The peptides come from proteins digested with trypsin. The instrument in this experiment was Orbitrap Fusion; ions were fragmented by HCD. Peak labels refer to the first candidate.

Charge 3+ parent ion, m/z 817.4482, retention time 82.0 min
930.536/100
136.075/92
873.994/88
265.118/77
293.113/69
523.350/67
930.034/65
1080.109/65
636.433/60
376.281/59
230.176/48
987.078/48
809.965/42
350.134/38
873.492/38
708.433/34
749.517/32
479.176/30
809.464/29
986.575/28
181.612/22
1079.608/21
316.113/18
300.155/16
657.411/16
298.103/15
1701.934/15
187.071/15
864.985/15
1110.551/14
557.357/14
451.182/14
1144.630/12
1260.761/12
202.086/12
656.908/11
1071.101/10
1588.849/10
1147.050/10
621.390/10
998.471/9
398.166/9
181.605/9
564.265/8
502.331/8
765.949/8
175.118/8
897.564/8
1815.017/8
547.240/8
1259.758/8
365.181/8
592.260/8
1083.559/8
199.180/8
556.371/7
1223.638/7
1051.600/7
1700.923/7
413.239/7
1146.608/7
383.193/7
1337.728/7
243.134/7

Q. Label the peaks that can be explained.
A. {"y1": 376.281, "y2": 523.350, "y3": 636.433, "y4": 749.517, "y9": 1259.758, "y10++": 708.433, "y11++": 765.949, "y12++": 809.464, "y13++": 873.492, "y14++": 930.034, "y15++": 986.575, "y17++": 1079.608, "b2": 293.113, "b3": 350.134, "b4": 479.176, "b5": 592.260, "y13-NH3++": 864.985, "y17-NH3++": 1071.101, "a2": 265.118, "a4": 451.182, "a5": 564.265, "int. EG": 187.071, "int. EI": 243.134, "int. EGE-H2O": 298.103, "int. GEI": 300.155, "int. EGE": 316.113, "int. PGEN": 398.166, "int. GEII": 413.239, "Imm-Y": 136.075, "y12++ 13C": 809.965, "y14++ 13C": 930.536, "y15++ 13C": 987.078}

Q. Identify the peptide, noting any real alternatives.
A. YEGEIIQSDRPGENILLFK[TMT6plex]
Chance of being right: 0.99
Lower-ranked matches: none

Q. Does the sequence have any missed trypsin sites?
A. None.

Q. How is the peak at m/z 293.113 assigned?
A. m/z 293.113: b2, the first 2 residues (YE), charge 1+.

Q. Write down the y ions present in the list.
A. y1, y2, y3, y4, y9, y10, y11, y12, y13, y14, y15 and y17.

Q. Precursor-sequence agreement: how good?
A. The computed m/z is 817.4425; the error is therefore +7.0 ppm.